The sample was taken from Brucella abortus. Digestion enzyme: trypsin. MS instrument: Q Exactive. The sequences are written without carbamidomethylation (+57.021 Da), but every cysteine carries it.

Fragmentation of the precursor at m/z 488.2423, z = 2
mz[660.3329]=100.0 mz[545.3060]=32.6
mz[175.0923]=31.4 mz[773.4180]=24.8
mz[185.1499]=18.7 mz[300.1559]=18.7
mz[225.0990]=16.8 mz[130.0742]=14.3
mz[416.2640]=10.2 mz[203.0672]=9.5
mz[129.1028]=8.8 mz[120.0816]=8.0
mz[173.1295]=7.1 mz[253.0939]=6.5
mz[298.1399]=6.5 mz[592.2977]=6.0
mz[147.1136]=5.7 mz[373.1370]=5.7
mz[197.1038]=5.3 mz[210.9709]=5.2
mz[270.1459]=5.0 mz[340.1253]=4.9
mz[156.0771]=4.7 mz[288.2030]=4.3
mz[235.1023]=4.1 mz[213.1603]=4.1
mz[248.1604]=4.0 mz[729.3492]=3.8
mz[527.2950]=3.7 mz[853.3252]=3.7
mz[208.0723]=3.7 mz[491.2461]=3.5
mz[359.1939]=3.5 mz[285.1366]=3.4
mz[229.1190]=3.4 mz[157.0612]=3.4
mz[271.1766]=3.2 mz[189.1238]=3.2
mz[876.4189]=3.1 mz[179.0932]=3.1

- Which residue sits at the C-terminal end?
  Arginine, i.e. R.

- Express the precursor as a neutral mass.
  M = (m/z − 1.00728) × 2 = 974.470 Da.

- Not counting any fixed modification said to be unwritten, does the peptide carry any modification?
  No, there is none to report.

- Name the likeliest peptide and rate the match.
  1. DSIDEQIR (almost certain, 99%)

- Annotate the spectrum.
  660.3329 (y5), 545.3060 (y4), 773.4180 (y6), 416.2640 (y3), 203.0672 (b2), 298.1399 (b3-H2O), 373.1370 (int. DEQ), 288.2030 (y2), 527.2950 (y4-H2O), 229.1190 (int. ID), 271.1766 (y2-NH3)

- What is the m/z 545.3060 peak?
  Ion: y4. m/z: 545.3060. Corresponds to the last 4 residues (EQIR), charge 1+.